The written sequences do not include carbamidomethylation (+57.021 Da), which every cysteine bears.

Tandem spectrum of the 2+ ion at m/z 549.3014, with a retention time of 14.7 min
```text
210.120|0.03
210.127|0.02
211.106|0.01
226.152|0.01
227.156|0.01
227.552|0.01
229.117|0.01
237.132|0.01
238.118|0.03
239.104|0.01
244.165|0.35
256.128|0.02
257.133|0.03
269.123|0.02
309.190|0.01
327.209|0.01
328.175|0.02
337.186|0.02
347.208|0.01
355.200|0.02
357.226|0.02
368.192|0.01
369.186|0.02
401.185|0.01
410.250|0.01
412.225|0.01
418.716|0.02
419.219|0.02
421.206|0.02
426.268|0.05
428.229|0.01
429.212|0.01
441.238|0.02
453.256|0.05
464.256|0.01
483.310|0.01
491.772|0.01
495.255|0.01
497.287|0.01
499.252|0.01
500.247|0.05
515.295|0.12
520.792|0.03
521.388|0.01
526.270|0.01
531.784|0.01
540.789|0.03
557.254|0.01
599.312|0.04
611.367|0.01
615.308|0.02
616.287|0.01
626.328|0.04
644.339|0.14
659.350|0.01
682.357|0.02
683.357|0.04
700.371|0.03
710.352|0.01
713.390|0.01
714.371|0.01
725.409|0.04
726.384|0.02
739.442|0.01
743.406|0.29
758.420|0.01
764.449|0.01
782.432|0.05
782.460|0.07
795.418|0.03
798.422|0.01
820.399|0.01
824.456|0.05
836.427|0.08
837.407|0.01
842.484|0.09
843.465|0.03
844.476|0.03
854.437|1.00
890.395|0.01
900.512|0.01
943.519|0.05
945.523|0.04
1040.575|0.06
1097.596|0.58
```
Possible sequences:
1. GPTVVERDPK (prob. 99%)
Chemical formula: C47H80N14O16; Precursor error: +0.5 ppm; Matched intensity: 73%; Bonds covered: 7 of 9
Interpreted peaks: b8 (854.44), precursor (1097.60), y2 (244.17), y6 (743.41), y5 (644.34), y4 (515.30), y7 (842.48), b8-H2O (836.43), y9 (1040.58), int(VERD) (500.25), y7-H2O (824.46), y8 (943.52), y5-H2O (626.33), y9^2 (520.79), b3-H2O (238.12), precursor-NH3^2 (540.79), y6-NH3 (726.38), b3 (256.13), int(RDP) (369.19), b4-H2O (337.19), b4 (355.20), b8-H2O^2 (418.72), b8-NH3 (837.41), y4-H2O (497.29), int(VE) (229.12)

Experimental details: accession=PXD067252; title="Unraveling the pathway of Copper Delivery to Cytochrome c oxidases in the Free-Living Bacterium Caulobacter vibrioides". Taxon: Caulobacter vibrioides NA1000. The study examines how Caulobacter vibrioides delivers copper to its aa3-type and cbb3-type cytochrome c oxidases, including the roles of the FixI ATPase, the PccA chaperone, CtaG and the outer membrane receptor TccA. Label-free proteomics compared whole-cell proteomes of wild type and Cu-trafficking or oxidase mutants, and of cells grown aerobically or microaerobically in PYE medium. Experimental condition: strain: NA1000; material: whole cells. Protease: trypsin. Instrument used: timsTOF Pro.